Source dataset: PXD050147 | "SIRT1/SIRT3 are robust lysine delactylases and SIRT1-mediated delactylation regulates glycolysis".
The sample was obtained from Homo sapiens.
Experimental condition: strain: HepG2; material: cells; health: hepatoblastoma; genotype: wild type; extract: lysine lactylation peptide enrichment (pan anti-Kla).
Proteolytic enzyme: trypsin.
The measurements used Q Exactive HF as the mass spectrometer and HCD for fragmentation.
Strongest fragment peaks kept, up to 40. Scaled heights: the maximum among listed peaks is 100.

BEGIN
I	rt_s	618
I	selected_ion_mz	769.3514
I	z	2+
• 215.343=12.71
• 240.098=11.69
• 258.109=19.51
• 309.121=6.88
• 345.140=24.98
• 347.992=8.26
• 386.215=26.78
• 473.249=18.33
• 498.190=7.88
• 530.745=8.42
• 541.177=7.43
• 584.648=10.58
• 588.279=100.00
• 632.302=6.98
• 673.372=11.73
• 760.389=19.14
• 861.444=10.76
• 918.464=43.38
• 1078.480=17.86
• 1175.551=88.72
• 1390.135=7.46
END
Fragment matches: 386.215: y3 | 473.249: y4 | 760.389: y6 | 861.444: y7 | 918.464: y8 | 1175.551: y10 | 588.279: y10++ | 530.745: y9-H2O++ | 258.109: b3-H2O | 345.140: b4-H2O
Proposed peptide: SSTSPC(+57.02)GTSK(+72.02)SPNR
Posterior probability: 0.90
Calculated monoisotopic mass: 1536.6838 Da | Mass error: +2.9 ppm | Explained intensity: 77% | Bonds covered: 6 of 13 | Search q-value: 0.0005 | Source protein: Nuclear receptor corepressor 1 (NCOR1, O75376) | Location: 989-1002 | Taxon: Homo sapiens | Observed mass: 1536.688 Da | Residues whose order the peaks leave open: S1-S4, P5-C6, S9-K10, P12-R14